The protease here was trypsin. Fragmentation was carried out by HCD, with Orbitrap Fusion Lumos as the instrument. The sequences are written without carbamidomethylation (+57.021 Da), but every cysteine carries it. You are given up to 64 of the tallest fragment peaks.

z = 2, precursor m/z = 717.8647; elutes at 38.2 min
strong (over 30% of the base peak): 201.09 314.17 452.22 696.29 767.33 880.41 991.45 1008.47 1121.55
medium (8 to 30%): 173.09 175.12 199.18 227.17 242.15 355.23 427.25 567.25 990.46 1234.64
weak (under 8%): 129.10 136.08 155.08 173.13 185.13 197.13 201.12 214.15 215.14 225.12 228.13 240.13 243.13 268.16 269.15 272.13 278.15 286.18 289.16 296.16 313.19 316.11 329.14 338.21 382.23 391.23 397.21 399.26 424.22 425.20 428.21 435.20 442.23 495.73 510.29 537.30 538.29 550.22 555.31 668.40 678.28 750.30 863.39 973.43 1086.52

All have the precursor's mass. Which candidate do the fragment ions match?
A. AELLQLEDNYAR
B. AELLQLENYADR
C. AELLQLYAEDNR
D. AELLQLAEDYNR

D - AELLQLAEDYNR. Matched fragment ions of the b and y series: 11 for A, 11 for B, 12 for C and 15 for D.

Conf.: confident, 99%
Ion assignments:
  136.08 Imm-Y
  173.09 a2
  175.12 y1
  185.13 internal-LA
  199.18 internal-LL-CO
  201.09 b2
  214.15 internal-LQ-CO
  215.14 internal-EL-CO
  225.12 internal-EL-H2O
  227.17 internal-LL
  242.15 internal-LQ
  243.13 internal-EL
  272.13 y2-NH3
  286.18 a3
  289.16 y2
  296.16 b3-H2O
  313.19 internal-QLA
  314.17 b3
  316.11 internal-AED
  355.23 internal-LLQ
  399.26 a4
  427.25 b4
  435.20 y3-NH3
  442.23 internal-QLAE
  452.22 y3
  495.73 y8-H2O++
  537.30 b5-H2O
  538.29 b5-NH3
  550.22 y4-NH3
  555.31 b5
  567.25 y4
  668.40 b6
  678.28 y5-H2O
  696.29 y5
  750.30 y6-NH3
  767.33 y6
  863.39 y7-NH3
  880.41 y7
  990.46 y8-H2O
  991.45 y8-NH3
  1008.47 y8
  1121.55 y9
  1234.64 y10